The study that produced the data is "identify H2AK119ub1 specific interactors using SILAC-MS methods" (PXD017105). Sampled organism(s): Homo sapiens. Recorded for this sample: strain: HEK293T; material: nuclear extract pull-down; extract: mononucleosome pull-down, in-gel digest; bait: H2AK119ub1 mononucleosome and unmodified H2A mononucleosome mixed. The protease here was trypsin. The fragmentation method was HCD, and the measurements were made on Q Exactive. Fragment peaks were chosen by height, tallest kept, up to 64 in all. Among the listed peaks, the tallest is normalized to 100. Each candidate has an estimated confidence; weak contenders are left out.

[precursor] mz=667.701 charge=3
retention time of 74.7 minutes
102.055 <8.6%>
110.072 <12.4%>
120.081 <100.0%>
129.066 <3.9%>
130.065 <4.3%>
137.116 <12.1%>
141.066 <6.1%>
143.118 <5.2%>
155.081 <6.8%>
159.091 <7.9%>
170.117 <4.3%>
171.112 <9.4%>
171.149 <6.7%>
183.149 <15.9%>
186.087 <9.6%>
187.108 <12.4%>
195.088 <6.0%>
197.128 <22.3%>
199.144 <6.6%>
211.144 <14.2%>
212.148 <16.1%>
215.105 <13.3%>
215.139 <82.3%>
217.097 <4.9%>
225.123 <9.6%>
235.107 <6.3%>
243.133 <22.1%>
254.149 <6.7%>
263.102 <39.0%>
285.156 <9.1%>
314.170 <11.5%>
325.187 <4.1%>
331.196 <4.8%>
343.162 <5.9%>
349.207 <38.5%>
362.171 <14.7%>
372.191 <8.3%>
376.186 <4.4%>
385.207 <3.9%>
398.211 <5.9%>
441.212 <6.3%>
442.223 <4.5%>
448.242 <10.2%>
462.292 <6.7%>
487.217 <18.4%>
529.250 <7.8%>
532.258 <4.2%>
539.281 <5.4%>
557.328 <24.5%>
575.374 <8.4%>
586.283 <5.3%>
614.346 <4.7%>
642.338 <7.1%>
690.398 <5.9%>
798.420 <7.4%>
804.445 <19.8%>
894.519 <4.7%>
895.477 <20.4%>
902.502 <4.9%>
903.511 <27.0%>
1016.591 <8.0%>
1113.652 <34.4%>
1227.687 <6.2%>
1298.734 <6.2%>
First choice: ELFDVVANPLVNDLIHGK[Label:13C(6)15N(2)]
Reliability: 0.99
Modifications: a heavy SILAC label on K18; Chemical formula: C85[13C]6H145N21[15N]2O27; Share of listed intensity explained: 82%; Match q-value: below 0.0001; Species: Homo sapiens; Measured neutral mass: 2000.081 Da
Fragment ions:
a1+	102.055
H immonium	110.072
F immonium	120.081
y1-H2O+	137.116
internal VA-CO	143.118
internal VA	171.112
internal VV-CO	171.149
internal PL-CO	183.149
internal AN	186.087
internal HG	195.088
internal VV	199.144
internal PL	211.144
y2+	212.148
a2+	215.139
b2-H2O+	225.123
internal FD-CO	235.107
b2+	243.133
internal FD	263.102
internal VAN	285.156
internal DVV	314.170
internal NPL	325.187
y3-H2O+	331.196
internal NDL	343.162
y3+	349.207
internal FDV	362.171
b3-H2O+	372.191
internal LFD	376.186
internal DVVA	385.207
y4+	462.292
b4-H2O+	487.217
internal PLVND	539.281
y10++	557.328
y5+	575.374
b5-H2O+	586.283
y11++	614.346
y6+	690.398
y7+	804.445
b16++	895.477
y8+	903.511
y9+	1016.591
y10+	1113.652
y11+	1227.687
y12+	1298.734